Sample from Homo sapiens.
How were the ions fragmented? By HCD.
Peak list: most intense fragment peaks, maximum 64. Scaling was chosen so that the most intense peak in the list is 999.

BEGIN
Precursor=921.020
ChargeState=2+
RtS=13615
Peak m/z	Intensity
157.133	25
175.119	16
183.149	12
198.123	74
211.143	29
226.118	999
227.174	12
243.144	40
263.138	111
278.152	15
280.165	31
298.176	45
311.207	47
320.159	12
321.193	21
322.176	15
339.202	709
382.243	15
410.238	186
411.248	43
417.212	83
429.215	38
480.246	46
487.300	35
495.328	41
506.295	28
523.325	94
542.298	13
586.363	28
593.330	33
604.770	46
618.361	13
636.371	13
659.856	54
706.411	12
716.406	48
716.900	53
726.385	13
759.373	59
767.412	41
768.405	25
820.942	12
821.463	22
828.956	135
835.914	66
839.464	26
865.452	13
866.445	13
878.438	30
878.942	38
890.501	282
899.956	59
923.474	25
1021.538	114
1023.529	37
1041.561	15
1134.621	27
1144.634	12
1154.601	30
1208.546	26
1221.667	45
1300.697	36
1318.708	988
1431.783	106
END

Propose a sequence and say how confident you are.
AIPQLPSLMPSLLTTMK, very strong

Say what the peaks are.
278.152 y2, 480.246 y4, 593.330 y5, 706.411 y6, 890.501 y8, 1021.538 y9, 1134.621 y10, 1221.667 y11, 1318.708 y12, 659.856 y12++, 1431.783 y13, 716.406 y13++, 828.956 y15++, 410.238 b4, 523.325 b5, 1300.697 y12-H2O, 506.295 b5-NH3, 157.133 a2, 382.243 a4, 495.328 a5, 183.149 int(IP-CO), 198.123 int(PQ-CO), 211.143 int(IP), 226.118 int(PQ), 227.174 int(LL), 280.165 int(LPS-H2O), 298.176 int(LPS), 339.202 int(IPQ), 429.215 int(PSLM), 636.371 int(PQLPSL)

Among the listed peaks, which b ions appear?
b4 and b5.

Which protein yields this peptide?
HEAT repeat-containing protein 1 (HEATR1, Q9H583), residues 1729 to 1745.

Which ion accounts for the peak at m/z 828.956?
The signal at m/z 828.956 is annotated y15++: the last 15 residues (PQLPSLMPSLLTTMK), charge 2+.